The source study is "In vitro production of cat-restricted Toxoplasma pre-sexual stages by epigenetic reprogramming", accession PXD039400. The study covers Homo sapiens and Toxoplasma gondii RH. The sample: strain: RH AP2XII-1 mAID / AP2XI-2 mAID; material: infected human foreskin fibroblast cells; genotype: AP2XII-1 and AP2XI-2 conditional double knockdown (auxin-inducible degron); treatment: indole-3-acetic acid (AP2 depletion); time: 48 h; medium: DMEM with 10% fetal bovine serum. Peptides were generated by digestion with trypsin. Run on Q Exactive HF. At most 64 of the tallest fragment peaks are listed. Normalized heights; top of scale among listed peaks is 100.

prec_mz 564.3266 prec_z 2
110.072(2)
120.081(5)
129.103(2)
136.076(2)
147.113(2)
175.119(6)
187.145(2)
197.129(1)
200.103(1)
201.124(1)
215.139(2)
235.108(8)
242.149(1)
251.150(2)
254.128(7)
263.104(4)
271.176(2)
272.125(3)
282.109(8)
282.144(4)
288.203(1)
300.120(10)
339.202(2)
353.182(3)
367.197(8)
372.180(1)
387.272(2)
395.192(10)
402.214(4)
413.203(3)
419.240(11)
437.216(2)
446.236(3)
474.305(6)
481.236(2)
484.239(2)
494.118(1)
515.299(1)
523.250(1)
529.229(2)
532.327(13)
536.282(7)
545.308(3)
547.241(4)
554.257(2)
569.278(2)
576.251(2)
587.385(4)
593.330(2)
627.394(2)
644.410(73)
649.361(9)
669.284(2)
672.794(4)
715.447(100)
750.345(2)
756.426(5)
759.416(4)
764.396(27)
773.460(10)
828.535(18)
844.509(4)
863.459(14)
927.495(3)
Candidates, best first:
1. VPEASKEVIR (30%)
2. VPESAKEVIR (25%)
3. KSHRSMLIR (5%)
Labelled peaks under the best match:
110.072(2) unassigned
120.081(5) unassigned
129.103(2) unassigned
136.076(2) unassigned
147.113(2) unassigned
175.119(6) y1
187.145(2) unassigned
197.129(1) b2
200.103(1) unassigned
201.124(1) unassigned
215.139(2) unassigned
235.108(8) unassigned
242.149(1) unassigned
251.150(2) unassigned
254.128(7) unassigned
263.104(4) unassigned
271.176(2) y2-17
272.125(3) unassigned
282.109(8) unassigned
282.144(4) unassigned
288.203(1) y2
300.120(10) unassigned
339.202(2) unassigned
353.182(3) unassigned
367.197(8) unassigned
372.180(1) unassigned
387.272(2) y3
395.192(10) unassigned
402.214(4) unassigned
413.203(3) unassigned
419.240(11) unassigned
437.216(2) unassigned
446.236(3) unassigned
474.305(6) unassigned
481.236(2) unassigned
484.239(2) b5
494.118(1) unassigned
515.299(1) unassigned
523.250(1) unassigned
529.229(2) unassigned
532.327(13) unassigned
536.282(7) unassigned
545.308(3) unassigned
547.241(4) unassigned
554.257(2) unassigned
569.278(2) unassigned
576.251(2) unassigned
587.385(4) unassigned
593.330(2) unassigned
627.394(2) unassigned
644.410(73) y5
649.361(9) unassigned
669.284(2) unassigned
672.794(4) unassigned
715.447(100) unassigned
750.345(2) unassigned
756.426(5) unassigned
759.416(4) unassigned
764.396(27) unassigned
773.460(10) unassigned
828.535(18) unassigned
844.509(4) unassigned
863.459(14) unassigned
927.495(3) unassigned